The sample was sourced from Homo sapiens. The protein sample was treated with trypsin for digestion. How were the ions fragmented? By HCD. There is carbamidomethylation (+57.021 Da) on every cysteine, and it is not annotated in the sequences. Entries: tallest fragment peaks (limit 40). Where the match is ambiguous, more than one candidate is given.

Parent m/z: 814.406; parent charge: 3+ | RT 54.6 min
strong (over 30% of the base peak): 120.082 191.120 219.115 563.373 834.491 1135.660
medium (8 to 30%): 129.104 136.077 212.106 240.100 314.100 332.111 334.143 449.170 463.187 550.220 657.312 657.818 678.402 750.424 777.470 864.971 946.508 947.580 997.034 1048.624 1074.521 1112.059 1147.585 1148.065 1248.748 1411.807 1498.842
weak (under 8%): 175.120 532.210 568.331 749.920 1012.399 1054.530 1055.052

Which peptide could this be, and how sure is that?
FADDTYTESYISTIGVDFKIR, very high

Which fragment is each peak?
175.120 (y1); 563.373 (y4); 678.402 (y5); 777.470 (y6); 834.491 (y7); 947.580 (y8); 1048.624 (y9); 1135.660 (y10); 568.331 (y10++); 1248.748 (y11); 1411.807 (y12); 1498.842 (y13); 749.920 (y13++); 864.971 (y15++); 946.508 (y16++); 997.034 (y17++); 1054.530 (y18++); 1112.059 (y19++); 1147.585 (y20++); 219.115 (b2); 334.143 (b3); 449.170 (b4); 550.220 (b5); 532.210 (b5-H2O); 1012.399 (b9-H2O); 191.120 (a2); 314.100 (int. DDT-H2O); 332.111 (int. DDT); 120.082 (imm F); 136.077 (imm Y); 750.424 (y13++ 13C)

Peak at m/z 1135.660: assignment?
m/z 1135.660 is assigned as y10, that is, the last 10 residues (STIGVDFKIR), charge 1+.

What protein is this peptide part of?
Ras-related protein Rab-1A (RAB1A, P62820), residues 31 to 51 (other genes whose proteins hold it: 1).